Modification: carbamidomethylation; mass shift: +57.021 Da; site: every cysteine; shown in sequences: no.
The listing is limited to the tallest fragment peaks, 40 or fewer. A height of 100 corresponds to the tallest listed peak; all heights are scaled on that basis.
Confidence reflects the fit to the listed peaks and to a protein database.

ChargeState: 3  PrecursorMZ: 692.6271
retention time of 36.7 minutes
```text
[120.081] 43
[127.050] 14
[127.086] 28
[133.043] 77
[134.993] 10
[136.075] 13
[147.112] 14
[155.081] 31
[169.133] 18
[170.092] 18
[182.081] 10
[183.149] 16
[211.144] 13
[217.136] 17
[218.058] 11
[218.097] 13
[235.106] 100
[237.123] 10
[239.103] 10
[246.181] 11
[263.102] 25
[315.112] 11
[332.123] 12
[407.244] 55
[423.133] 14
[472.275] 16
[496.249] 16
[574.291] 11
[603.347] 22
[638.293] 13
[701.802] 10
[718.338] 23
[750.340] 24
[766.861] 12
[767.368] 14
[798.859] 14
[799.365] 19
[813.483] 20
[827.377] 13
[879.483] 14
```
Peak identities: 638.293 [y6], 750.340 [y14^2+], 798.859 [y15^2+ +P], 827.377 [y16^2+ +G], 263.102 [b2 +DF], 423.133 [b3 +C], 574.291 [y6-64], 718.338 [y14-64^2+], 235.106 [a2], 315.112 [internal CGP], 120.081 [immonium F], 133.043 [immonium C(cam)], 799.365 [y15^2+ 13C]
Candidate peptides:
- DFCGPPPHLMNGDTM[Oxidation]GGTR: very likely, 85%
Modifications: oxidation on M15
Calculated mass: 2074.8659 Da
Precursor mass error: -3.1 ppm
Species: Salmo salar
Order not shown by the fragments: D1-F2, P6-D13, T14-R19

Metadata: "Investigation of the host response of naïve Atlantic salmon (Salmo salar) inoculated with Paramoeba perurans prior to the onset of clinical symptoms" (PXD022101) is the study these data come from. The sample under study is from Salmo salar. Naive Atlantic salmon were challenged with the amoeba Paramoeba perurans, the cause of amoebic gill disease, and gill and serum were sampled from unchallenged controls and at 2, 3, 4, 7, 9, 11 and 14 days post-inoculation (four fish per timepoint). Label-free proteomics compared each timepoint with naive controls to characterise the early host immune response. This deposit holds serum runs only. Experimental condition: material: blood serum. Protein cleavage by trypsin. Which instrument and fragmentation? Q Exactive and HCD.